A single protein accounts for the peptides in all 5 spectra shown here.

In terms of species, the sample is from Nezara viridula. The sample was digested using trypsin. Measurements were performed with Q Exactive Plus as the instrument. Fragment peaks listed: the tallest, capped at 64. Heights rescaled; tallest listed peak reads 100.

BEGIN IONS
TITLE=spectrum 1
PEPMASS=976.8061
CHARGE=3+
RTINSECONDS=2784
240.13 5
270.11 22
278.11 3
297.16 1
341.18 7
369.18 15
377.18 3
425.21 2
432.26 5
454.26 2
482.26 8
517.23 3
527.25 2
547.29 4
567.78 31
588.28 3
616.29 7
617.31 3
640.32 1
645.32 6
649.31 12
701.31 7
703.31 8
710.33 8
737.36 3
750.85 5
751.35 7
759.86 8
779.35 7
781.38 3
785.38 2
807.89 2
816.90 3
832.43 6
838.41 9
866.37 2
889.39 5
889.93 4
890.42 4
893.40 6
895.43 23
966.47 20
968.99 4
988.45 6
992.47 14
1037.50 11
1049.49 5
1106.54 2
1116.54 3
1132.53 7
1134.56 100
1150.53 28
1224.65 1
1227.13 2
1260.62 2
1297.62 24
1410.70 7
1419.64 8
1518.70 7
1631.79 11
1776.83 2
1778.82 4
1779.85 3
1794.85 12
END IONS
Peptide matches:
#1 KSDGEVYNVGTPGDVLYPAAGGAYDWVK [0.99]
Peak assignments: y3+ = 432.26 | y4+ = 547.29 | y6+ = 781.38 | y7+ = 838.41 | y8+ = 895.43 | y9+ = 966.47 | y10+ = 1037.50 | y11+ = 1134.56 | y11++ = 567.78 | y12+ = 1297.62 | y12++ = 649.31 | y13+ = 1410.70 | y17++ = 889.93 | b5+ = 517.23 | b6+ = 616.29 | b7+ = 779.35 | b8+ = 893.40 | b9+ = 992.47 | b10+ = 1049.49 | b11+ = 1150.53 | b14+ = 1419.64 | b15+ = 1518.70 | b15++ = 759.86 | b16+ = 1631.79 | b17+ = 1794.85 | y11-H2O+ = 1116.54 | b11-H2O+ = 1132.53 | b14-H2O++ = 701.31 | b15-H2O++ = 750.85 | b15-NH3++ = 751.35 | b16-NH3++ = 807.89 | b17-H2O+ = 1776.83 | internal PAA = 240.13 | internal PGD = 270.11 | internal YN = 278.11 | internal PAAG = 297.16 | internal PGDV = 369.18 | internal VYN = 377.18 | internal PAAGGA = 425.21 | internal PGDVL = 482.26 | internal PGDVLY = 645.32

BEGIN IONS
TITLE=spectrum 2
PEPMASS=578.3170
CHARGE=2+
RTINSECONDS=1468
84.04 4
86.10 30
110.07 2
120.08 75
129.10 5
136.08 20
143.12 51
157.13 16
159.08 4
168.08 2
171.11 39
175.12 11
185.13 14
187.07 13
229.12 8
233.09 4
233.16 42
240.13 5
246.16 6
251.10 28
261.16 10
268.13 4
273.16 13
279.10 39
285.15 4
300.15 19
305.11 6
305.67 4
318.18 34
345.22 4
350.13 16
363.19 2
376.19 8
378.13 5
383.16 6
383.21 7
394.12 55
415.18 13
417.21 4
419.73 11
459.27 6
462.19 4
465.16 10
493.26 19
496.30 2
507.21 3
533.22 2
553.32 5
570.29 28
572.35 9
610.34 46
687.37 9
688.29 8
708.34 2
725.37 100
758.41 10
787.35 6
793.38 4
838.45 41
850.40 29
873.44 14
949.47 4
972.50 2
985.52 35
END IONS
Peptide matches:
#1 AVFIDGGIHAR [0.99]
Peak assignments: y1+ = 175.12 | y2+ = 246.16 | y3+ = 383.21 | y4+ = 496.30 | y5+ = 553.32 | y6+ = 610.34 | y6++ = 305.67 | y7+ = 725.37 | y7++ = 363.19 | y8+ = 838.45 | y8++ = 419.73 | y9+ = 985.52 | y9++ = 493.26 | b2+ = 171.11 | b3+ = 318.18 | y7-NH3+ = 708.34 | a2+ = 143.12 | internal ID = 229.12 | internal FI-CO = 233.16 | internal FI = 261.16 | internal FID = 376.19 | L/I immonium = 86.10 | H immonium = 110.07 | F immonium = 120.08

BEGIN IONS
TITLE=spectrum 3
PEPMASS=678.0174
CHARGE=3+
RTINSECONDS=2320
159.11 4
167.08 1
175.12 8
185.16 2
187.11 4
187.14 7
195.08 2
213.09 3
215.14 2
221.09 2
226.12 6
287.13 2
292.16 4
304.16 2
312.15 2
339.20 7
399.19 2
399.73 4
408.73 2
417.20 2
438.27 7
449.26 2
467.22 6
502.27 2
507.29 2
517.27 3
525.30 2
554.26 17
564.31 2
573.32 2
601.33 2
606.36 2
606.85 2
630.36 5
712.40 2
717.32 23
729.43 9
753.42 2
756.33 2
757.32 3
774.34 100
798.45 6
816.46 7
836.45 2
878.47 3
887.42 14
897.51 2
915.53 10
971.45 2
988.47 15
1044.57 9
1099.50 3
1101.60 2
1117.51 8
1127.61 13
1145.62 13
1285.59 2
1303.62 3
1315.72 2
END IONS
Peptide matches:
#1 KYPQLVSVETIGYSYER [0.99]
Peak assignments: y1+ = 175.12 | y2+ = 304.16 | y3+ = 467.22 | y4+ = 554.26 | y5+ = 717.32 | y6+ = 774.34 | y7+ = 887.42 | y8+ = 988.47 | y9+ = 1117.51 | y11+ = 1303.62 | b2+ = 292.16 | b4+ = 517.27 | b5+ = 630.36 | b6+ = 729.43 | b7+ = 816.46 | b7++ = 408.73 | b8+ = 915.53 | b9+ = 1044.57 | b10+ = 1145.62 | b10++ = 573.32 | b12+ = 1315.72 | y2-NH3+ = 287.13 | y6-H2O+ = 756.33 | y6-NH3+ = 757.32 | y8-NH3+ = 971.45 | y9-H2O+ = 1099.50 | y11-H2O+ = 1285.59 | b6-NH3+ = 712.40 | b7-H2O+ = 798.45 | b7-H2O++ = 399.73 | b8-H2O+ = 897.51 | b8-H2O++ = 449.26 | b10-H2O+ = 1127.61 | b10-H2O++ = 564.31 | internal VS-CO = 159.11 | internal VS = 187.11 | internal TI-CO = 187.14 | internal TI = 215.14 | internal GY = 221.09 | internal PQ = 226.12 | internal PQL = 339.20 | internal SVET = 417.20 | internal PQLV = 438.27 | internal YPQL = 502.27 | internal PQLVS = 525.30

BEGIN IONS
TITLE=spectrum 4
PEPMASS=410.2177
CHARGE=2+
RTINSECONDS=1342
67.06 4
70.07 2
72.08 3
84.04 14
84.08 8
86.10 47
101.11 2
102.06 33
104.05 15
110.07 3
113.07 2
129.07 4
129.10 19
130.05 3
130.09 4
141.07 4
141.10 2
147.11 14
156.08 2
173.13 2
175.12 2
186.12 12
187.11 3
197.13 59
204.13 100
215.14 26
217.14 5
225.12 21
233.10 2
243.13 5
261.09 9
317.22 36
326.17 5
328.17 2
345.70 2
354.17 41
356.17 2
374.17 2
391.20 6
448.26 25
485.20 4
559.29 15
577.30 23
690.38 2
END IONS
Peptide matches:
#1 ELEMIGK [0.99]
Peak assignments: y1+ = 147.11 | y2+ = 204.13 | y3+ = 317.22 | y4+ = 448.26 | y5+ = 577.30 | y6+ = 690.38 | y6++ = 345.70 | b2+ = 243.13 | y1-H2O+ = 129.10 | y1-NH3+ = 130.09 | y2-H2O+ = 186.12 | y2-NH3+ = 187.11 | y5-H2O+ = 559.29 | b2-H2O+ = 225.12 | b3-H2O+ = 354.17 | b4-H2O+ = 485.20 | a1+ = 102.06 | a2+ = 215.14 | internal EM-CO = 233.10 | internal EM = 261.09 | internal LEM-H2O = 356.17 | internal LEM = 374.17 | E-H2O immonium = 84.04 | K-NH3 immonium = 84.08 | L/I immonium = 86.10 | K immonium = 101.11 | M immonium = 104.05

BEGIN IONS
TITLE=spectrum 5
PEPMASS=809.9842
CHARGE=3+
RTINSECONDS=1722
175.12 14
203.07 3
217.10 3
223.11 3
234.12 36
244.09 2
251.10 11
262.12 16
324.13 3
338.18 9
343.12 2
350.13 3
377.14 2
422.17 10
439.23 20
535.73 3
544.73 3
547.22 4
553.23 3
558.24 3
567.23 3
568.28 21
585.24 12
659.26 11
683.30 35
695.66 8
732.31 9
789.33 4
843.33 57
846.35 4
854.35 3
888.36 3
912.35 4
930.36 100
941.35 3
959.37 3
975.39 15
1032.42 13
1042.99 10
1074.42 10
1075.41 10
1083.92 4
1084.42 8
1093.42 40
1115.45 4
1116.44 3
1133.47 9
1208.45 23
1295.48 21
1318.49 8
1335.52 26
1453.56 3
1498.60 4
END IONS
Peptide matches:
#1 NFDAHFGGEGTSDYSC[+57.0215]DETYR [0.99]
Peak assignments: y1+ = 175.12 | y2+ = 338.18 | y3+ = 439.23 | y4+ = 568.28 | y5+ = 683.30 | y6+ = 843.33 | y6++ = 422.17 | y7+ = 930.36 | y8+ = 1093.42 | y8++ = 547.22 | y9+ = 1208.45 | y10+ = 1295.48 | y12+ = 1453.56 | y19++ = 1083.92 | b2+ = 262.12 | b3+ = 377.14 | b5+ = 585.24 | b6+ = 732.31 | b7+ = 789.33 | b8+ = 846.35 | b9+ = 975.39 | b10+ = 1032.42 | b11+ = 1133.47 | b11++ = 567.23 | b13+ = 1335.52 | b14+ = 1498.60 | y7-H2O+ = 912.35 | y8-H2O+ = 1075.41 | b11-H2O+ = 1115.45 | b11-NH3+ = 1116.44 | b11-H2O++ = 558.24 | b13-NH3+ = 1318.49 | b13-H2O++ = 659.26 | a2+ = 234.12 | internal SD = 203.07 | internal YS-CO = 223.11 | internal GGE = 244.09 | internal YS = 251.10 | internal DAH = 324.13 | y19++ isotope = 1084.42

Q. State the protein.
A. Peptidase M14 domain-containing protein (NEZAVI_LOCUS11112, A0A9P0MRF5).

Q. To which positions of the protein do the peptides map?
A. KYPQLVSVETIGYSYER (128-144), AVFIDGGIHAR (161-171), NFDAHFGGEGTSDYSCDETYR (242-262), ELEMIGK (316-322), KSDGEVYNVGTPGDVLYPAAGGAYDWVK (330-357).

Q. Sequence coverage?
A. Covered residues: 84/408 (21%).